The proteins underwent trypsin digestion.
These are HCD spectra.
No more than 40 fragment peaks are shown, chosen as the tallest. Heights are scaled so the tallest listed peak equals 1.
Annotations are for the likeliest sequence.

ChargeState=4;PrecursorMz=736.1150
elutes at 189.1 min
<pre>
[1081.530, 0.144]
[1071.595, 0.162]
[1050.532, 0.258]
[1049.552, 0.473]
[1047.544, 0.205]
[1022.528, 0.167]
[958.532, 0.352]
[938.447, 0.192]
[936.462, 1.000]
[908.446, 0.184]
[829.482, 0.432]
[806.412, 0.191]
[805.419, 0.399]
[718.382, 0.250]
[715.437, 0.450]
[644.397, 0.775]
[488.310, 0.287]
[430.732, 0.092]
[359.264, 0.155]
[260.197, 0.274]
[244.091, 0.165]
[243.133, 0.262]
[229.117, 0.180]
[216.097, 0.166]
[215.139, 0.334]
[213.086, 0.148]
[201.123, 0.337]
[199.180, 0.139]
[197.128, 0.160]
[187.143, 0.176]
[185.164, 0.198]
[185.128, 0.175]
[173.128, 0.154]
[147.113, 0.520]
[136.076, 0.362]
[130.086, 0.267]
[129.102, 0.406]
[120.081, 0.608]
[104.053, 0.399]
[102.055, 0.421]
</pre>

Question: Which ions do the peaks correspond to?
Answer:
ion	m/z
b8	936.462
y6	644.397
immonium F	120.081
y1	147.113
b9	1049.552
y7	715.437
y8	829.482
immonium E	102.055
y1-18	129.102
b7	805.419
immonium M	104.053
y9	958.532
internal-IS	201.123
internal-EL-28	215.139
y4	488.310
y2	260.197
y1-17	130.086
internal-EL	243.133
b6	718.382
a2	185.164
y17-17^2+	938.447
internal-VE	229.117
internal-TN	216.097
internal-EN	244.091
y10	1071.595
y3	359.264
internal-IS-28	173.128

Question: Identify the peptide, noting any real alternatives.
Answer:
- VLRSFDSMISTNC(+57.02)TEELENAGVEVLK: 0.99